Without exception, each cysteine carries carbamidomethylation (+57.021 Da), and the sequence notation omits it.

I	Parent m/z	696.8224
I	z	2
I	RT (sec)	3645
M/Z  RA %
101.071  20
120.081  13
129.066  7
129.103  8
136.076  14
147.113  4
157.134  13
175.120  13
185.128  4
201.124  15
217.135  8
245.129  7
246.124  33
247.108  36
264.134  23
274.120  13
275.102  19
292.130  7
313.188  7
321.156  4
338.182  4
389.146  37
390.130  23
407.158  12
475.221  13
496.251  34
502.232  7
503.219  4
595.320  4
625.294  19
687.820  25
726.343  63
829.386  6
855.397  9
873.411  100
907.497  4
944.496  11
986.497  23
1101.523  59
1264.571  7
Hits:
1) QYDIFTEGTYR | very strong, 99%
Mods: none
Calculated monoisotopic mass: 1391.6357 Da
Protein: Trehalose-6-phosphate hydrolase (treA, Q184S7)
Location: 470-480
Protein's organism: Clostridioides difficile
Observed mass: 1391.630 Da
Residues whose order the peaks leave open: Q1-Y2, G8-T9
Assignments: a1 101.071 | imm F 120.081 | imm Y 136.076 | y1 175.120 | a2 264.134 | b2-18 274.120 | b2-17 275.102 | b2 292.130 | y2-17 321.156 | y2 338.182 | b3-18 389.146 | b3-17 390.130 | b3 407.158 | y4 496.251 | b4-18 502.232 | b4-17 503.219 | y5 625.294 | precursor-18^2 687.820 | y6 726.343 | y7-18 855.397 | y7 873.411 | y8 986.497 | y9 1101.523

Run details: This one is from Clostridioides difficile 630. Sample details: strain: 630; material: spores; extract: total spore proteins, urea 8 M. The digest was prepared with trypsin. Fragmentation: HCD; instrument: Q Exactive HF.